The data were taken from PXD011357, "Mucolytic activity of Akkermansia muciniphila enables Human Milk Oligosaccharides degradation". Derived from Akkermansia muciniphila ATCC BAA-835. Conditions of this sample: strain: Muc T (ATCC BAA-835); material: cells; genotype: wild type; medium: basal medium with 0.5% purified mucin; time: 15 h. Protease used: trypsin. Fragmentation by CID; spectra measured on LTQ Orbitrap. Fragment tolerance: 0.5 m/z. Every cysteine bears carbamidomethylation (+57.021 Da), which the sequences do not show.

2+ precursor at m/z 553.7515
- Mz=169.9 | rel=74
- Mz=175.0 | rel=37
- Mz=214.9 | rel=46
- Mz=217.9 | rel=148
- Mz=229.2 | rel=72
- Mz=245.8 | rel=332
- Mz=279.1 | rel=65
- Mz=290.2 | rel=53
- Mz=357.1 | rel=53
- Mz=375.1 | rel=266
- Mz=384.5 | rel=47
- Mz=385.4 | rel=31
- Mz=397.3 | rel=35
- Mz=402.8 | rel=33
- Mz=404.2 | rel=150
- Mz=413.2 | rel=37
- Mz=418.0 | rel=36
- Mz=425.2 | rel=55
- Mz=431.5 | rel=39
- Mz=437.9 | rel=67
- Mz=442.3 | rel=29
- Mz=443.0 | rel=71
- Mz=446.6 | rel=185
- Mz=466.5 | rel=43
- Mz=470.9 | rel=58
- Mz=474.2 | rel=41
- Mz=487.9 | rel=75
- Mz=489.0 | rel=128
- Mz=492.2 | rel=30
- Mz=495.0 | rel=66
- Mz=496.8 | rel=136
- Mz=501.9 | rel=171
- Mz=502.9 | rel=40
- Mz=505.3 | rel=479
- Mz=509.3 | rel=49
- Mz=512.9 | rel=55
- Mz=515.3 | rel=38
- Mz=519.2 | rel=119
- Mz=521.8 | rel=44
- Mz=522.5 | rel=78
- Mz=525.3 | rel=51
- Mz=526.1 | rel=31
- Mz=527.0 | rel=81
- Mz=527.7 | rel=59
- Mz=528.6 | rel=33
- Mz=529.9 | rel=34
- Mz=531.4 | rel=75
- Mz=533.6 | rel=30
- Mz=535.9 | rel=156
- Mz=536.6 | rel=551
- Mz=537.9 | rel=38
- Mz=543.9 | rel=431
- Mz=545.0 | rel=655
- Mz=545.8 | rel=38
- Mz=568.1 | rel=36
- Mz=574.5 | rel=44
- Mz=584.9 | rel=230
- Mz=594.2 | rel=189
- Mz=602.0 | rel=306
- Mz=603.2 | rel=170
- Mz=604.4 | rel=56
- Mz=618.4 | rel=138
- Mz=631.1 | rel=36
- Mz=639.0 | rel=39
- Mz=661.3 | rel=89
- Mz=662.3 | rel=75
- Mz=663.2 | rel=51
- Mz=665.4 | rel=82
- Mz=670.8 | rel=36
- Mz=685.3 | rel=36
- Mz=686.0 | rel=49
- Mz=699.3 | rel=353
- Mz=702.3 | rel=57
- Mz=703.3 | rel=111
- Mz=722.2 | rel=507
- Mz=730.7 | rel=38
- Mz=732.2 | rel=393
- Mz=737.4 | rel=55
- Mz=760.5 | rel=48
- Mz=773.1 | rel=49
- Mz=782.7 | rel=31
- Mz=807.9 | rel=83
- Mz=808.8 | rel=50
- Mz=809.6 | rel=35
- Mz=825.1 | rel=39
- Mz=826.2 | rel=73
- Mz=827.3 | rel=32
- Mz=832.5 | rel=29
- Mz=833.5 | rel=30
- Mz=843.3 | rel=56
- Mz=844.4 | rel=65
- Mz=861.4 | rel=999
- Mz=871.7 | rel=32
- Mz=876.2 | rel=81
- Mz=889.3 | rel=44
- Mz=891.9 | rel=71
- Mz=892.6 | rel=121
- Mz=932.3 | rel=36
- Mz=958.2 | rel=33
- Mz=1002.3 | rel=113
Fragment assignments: y1 +R (175.0); y2 +D (290.2); y3 +N (404.2); y4 +T (505.3); y5 +L (618.4); y6 +N (732.2); y7 +E (861.4); y8 2+ +M (496.8); b2 +NM (245.8); b3 +E (375.1); b4 +N (489.0); b5 +L (602.0); b6 +T (703.3); b8 +ND (932.3); y7-H2O (843.3); b3-H2O (357.1); b6-H2O (685.3); a2 (217.9); parent-H2O 2+ (545.0)
Top hit: NMENLTNDR (prob. 99%)
Modifications: none
Chemical formula: C42H71N15O18S
Share of listed intensity explained: 40%
Bonds covered: 8 of 8
Taxon: Akkermansia muciniphila
Observed mass: 1105.488 Da
Stretches of unproven order: none